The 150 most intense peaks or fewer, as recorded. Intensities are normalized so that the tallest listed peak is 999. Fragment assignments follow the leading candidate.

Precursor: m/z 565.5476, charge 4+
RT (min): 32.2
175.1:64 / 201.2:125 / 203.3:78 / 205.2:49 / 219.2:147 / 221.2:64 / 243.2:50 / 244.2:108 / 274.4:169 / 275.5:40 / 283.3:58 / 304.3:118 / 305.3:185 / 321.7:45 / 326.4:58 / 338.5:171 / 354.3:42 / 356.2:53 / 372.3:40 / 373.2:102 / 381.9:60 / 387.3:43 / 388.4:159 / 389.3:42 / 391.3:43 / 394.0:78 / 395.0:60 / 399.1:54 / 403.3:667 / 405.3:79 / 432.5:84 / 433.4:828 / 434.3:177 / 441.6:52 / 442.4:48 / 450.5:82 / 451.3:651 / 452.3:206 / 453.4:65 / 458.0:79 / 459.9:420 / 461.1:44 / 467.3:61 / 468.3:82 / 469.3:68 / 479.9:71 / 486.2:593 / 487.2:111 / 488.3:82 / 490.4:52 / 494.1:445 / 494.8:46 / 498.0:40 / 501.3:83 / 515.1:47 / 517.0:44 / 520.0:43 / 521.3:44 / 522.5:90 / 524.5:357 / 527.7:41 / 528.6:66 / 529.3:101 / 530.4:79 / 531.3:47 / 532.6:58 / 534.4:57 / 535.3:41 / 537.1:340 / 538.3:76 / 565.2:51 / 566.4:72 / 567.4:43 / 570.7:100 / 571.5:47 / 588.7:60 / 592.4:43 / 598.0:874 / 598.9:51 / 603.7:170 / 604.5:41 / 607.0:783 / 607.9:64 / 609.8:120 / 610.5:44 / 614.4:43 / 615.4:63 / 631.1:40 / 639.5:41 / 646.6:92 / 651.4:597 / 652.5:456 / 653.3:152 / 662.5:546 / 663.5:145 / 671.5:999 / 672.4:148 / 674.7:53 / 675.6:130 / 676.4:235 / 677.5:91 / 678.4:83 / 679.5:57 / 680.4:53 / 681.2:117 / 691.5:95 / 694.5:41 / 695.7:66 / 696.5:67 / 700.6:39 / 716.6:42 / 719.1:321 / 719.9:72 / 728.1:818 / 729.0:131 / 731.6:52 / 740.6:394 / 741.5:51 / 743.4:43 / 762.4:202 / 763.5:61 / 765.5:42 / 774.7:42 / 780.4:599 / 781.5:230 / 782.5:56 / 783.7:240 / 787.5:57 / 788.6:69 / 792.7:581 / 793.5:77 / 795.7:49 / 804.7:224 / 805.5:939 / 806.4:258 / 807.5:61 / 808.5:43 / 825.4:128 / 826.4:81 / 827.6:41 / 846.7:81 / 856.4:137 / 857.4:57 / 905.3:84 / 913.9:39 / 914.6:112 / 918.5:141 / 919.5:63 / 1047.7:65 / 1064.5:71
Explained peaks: {"175.1": "y1+", "304.3": "y2+", "451.3": "y3+", "651.4": "y5+", "780.4": "y6+", "607.0": "y7++", "671.5": "y8++", "728.1": "y9++", "792.7": "y10++", "856.4": "y11++", "433.4": "b1+", "676.4": "b3+", "805.5": "b4+", "918.5": "b5+", "1047.7": "b6+", "524.5": "b6++", "740.6": "b7++", "762.4": "y6-H2O+", "787.5": "b4-H2O+", "846.7": "b9-H2O++", "434.3": "b1+ isotope", "452.3": "y3+ isotope", "677.5": "b3+ isotope", "763.5": "y6-H2O+ isotope", "781.5": "y6+ isotope", "806.4": "b4+ isotope", "919.5": "b5+ isotope"}
Peptide call: (+304.21)-QDQELEK(+304.21)ETVM(+15.99)ER (confidence 0.99)
PTMs: an iTRAQ 8-plex tag on the N-terminus, an iTRAQ 8-plex tag on K7 and oxidation on M11 | Molecular formula: C80[13C]14H159N25[15N]2O34S | Calculated monoisotopic mass: 2258.1674 Da | Precursor mass error: -2.7 ppm | Intensity explained: 42% | Cleavages seen: 11 of 12 | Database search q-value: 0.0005 | Precursor neutral mass: 2258.161 Da

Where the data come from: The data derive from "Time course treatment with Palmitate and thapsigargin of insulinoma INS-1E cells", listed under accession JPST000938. Origin (species): Rattus rattus. The sample: material: INS-1E insulinoma cells; strain: INS-1E. The proteins were cleaved with trypsin. Mass spectrometer: LTQ Orbitrap Velos. Fragmentation method: CID. Fragments were measured at unit resolution, so match them within 0.5 m/z.